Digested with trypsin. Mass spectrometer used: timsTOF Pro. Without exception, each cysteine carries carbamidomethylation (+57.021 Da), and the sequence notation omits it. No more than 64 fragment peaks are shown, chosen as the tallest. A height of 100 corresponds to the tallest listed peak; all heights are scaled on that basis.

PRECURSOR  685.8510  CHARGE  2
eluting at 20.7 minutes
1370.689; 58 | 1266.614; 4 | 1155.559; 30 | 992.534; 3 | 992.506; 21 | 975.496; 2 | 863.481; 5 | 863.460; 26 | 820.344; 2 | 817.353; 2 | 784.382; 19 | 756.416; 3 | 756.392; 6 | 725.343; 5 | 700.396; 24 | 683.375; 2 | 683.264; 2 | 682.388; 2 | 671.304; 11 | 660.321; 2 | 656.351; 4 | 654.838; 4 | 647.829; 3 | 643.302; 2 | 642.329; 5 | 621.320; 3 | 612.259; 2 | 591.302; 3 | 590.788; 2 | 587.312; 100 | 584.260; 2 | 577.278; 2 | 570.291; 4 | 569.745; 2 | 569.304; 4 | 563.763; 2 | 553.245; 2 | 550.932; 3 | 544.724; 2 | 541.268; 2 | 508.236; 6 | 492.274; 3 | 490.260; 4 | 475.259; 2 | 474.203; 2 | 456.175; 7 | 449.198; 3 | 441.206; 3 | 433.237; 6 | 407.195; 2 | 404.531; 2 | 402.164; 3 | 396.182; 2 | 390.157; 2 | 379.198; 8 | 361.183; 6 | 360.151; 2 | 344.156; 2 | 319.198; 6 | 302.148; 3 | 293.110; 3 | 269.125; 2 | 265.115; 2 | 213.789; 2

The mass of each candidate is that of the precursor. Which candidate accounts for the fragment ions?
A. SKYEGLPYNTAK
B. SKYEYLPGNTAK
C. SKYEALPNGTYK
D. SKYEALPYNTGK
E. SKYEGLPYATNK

Answer: B (SKYEYLPGNTAK).

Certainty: very strong
Peak assignments: int. YE-28 265.115, int. PGN 269.125, int. YE 293.110, y3 319.198, int. GNTA 344.156, b3-18 361.183, b3 379.198, y4 433.237, int. PGNTA 441.206, int. YEY 456.175, y5 490.260, b4 508.236, y6-18 569.304, y6-17 570.291, b10(2+) 577.278, y6 587.312, y11(2+) 642.329, a5 643.302, b5 671.304, y7-18 682.388, y7-17 683.375, y7 700.396, a6 756.392, b6 784.382, y8 863.460, y9-17 975.496, y9 992.506, y10 1155.559, y11-17 1266.614, p 1370.689